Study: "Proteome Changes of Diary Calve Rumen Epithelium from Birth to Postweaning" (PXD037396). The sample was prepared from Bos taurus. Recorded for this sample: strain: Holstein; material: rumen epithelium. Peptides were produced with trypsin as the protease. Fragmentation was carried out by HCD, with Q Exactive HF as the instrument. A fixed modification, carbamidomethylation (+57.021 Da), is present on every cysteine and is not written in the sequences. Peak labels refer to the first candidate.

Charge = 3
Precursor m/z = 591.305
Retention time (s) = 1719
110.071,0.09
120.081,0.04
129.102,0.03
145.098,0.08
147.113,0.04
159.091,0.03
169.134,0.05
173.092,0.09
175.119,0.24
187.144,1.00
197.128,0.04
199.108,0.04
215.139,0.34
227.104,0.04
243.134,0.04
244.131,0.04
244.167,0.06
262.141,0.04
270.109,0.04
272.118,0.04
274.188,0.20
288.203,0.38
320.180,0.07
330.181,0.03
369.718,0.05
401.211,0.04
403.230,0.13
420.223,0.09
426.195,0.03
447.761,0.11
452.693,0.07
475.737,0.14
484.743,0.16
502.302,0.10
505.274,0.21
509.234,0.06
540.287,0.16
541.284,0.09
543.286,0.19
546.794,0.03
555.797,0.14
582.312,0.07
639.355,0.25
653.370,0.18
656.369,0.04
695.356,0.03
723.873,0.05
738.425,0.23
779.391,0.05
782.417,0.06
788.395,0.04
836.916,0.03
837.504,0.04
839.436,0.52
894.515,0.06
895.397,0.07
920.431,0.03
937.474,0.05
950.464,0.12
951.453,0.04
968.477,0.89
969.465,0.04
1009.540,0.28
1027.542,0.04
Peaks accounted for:
* 1009.54 = y9-H2O
* 639.36 = y6-NH3
* 175.12 = y1
* 505.27 = y9-H2O²⁺
* 274.19 = y2
* 543.29 = y5
* 110.07 = Imm-H
* 320.18 = y6-NH3²⁺
* 509.23 = int HEEL
* 723.87 = y14²⁺
* 169.13 = a2
* 779.39 = y15-H2O²⁺
* 270.11 = int PGD
* 197.13 = b2
* 1027.54 = y9
* 656.37 = y6
* 788.40 = y15²⁺
* 695.36 = y13²⁺
* 836.92 = y16²⁺
Hits: {"VPEGPGAHEELLPGDVR": "very high"}
Modified residues: none
Chemical formula: C77H122N22O26
Theoretical neutral mass: 1770.8901 Da
Measured neutral mass: 1770.893 Da